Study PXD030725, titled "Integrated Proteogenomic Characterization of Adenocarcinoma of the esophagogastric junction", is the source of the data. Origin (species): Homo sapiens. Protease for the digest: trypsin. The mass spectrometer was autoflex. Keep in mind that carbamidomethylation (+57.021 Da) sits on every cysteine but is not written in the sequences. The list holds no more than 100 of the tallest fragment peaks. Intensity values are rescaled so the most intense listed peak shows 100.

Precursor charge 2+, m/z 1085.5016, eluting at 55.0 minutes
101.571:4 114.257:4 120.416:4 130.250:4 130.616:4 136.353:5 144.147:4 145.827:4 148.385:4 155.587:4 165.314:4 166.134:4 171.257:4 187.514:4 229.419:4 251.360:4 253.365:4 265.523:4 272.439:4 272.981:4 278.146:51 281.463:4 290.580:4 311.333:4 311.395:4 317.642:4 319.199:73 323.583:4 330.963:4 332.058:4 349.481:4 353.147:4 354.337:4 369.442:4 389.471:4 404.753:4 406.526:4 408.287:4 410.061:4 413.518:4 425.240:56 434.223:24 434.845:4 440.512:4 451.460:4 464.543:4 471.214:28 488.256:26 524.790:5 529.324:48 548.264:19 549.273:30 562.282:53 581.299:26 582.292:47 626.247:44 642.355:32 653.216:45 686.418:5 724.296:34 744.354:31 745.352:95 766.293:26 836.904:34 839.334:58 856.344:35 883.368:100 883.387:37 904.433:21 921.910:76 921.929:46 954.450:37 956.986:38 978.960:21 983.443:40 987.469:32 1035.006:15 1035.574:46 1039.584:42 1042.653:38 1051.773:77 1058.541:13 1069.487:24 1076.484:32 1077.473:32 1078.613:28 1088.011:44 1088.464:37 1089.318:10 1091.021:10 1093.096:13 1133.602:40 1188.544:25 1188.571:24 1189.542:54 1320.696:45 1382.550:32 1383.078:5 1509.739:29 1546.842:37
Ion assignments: 319.20 -> y3 +TAK, 434.22 -> y4 +D, 581.30 -> y5 +F, 744.35 -> y6 +Y, 987.47 -> y9 +GSV, 1188.54 -> y11 +SN, 921.91 -> y17^2, 883.39 -> b8, 1069.49 -> b10 +VS, 745.35 -> y14-18^2, 1076.48 -> precursor-18^2
Sequence: IVDN[+0.9840]GYGYVSNGSVYFDTAK
ID confidence: moderate, 75%
Not ruled out: IVDNGYGYVSN[+0.9840]GSVYFDTAK, very low, 5%
The fragments leave the site open.
Neutral mass: 2168.989 Da